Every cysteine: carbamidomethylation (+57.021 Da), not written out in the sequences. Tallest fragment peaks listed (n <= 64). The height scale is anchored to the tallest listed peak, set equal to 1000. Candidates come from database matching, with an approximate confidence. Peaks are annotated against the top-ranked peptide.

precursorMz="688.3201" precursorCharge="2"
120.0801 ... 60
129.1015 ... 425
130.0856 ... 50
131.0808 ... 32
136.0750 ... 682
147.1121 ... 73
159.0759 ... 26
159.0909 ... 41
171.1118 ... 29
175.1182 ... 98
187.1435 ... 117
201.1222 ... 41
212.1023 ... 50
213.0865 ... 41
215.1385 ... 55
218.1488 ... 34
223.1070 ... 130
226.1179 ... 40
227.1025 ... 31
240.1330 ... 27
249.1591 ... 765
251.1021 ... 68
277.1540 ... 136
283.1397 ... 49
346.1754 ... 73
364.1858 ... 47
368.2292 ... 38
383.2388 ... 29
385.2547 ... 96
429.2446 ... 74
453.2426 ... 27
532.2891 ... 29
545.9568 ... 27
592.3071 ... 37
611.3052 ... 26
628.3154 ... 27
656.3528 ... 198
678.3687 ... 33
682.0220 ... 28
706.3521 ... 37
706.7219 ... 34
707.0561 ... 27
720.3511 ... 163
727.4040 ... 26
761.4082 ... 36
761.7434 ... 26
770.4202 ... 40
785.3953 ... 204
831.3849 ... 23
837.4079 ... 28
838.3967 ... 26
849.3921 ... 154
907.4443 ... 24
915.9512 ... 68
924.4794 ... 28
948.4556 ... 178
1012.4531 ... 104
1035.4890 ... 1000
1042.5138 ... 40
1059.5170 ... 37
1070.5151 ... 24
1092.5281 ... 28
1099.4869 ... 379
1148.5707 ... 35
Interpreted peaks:
m/z 175.1182: y1
m/z 385.2547: y3
m/z 532.2891: y4
m/z 720.3511: y6
m/z 849.3921: y7
m/z 1012.4531: y8
m/z 1099.4869: y9
m/z 277.1540: b2
m/z 364.1858: b3
m/z 368.2292: y3-NH3
m/z 656.3528: y6-CH4SO
m/z 785.3953: y7-CH4SO
m/z 831.3849: y7-H2O
m/z 948.4556: y8-CH4SO
m/z 1035.4890: y9-CH4SO
m/z 1148.5707: y10-CH4SO
m/z 346.1754: b3-H2O
m/z 249.1591: a2
m/z 201.1222: int. IS
m/z 223.1070: int. SY-CO
m/z 251.1021: int. SY
m/z 136.0750: Imm-Y
Candidate peptides:
#1 YISYEGMM[Oxidation]PIR - 0.95
Modified residues: oxidation on M8; Formula: C61H94N14O18S2; Precursor mass error: -4.0 ppm; Protein match: Cytochrome c assembly protein (Fjoh_2951, A5FFP0); Residues: 98-108

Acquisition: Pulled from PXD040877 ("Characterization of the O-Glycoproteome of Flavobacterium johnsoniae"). The sample analysed here came from Flavobacterium johnsoniae UW101. Sample conditions: strain: UW101; extract: SDS-PAGE gel bands, trypsin digest. The peptides result from digestion with trypsin. Instrument: Orbitrap Fusion Lumos.